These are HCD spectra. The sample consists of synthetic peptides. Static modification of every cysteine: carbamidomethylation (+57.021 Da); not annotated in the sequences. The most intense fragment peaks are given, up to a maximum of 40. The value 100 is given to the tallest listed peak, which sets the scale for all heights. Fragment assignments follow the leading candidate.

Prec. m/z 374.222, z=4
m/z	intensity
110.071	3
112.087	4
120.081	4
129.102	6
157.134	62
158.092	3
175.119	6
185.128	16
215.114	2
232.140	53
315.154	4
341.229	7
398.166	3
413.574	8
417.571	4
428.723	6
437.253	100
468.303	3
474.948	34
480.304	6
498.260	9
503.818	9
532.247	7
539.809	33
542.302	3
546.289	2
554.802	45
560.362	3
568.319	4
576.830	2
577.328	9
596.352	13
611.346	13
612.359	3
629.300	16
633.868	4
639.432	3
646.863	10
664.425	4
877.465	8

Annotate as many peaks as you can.
- 112.09: imm. R-NH3
- 157.13: a2
- 158.09: y1-NH3
- 175.12: y1
- 185.13: b2
- 215.11: y2-NH3
- 232.14: y2
- 315.15: y7 2+
- 341.23: LRA internal
- 398.17: PGGAD internal
- 413.57: y12 3+
- 428.72: y9 2+
- 437.25: y13 3+
- 474.95: y14 3+
- 498.26: y10-NH3 2+
- 532.25: y6
- 554.80: y11-NH3 2+
- 611.35: y12-NH3 2+
- 629.30: y7
- 646.86: y13-NH3 2+

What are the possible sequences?
ALAILRARPGGADGR [99%]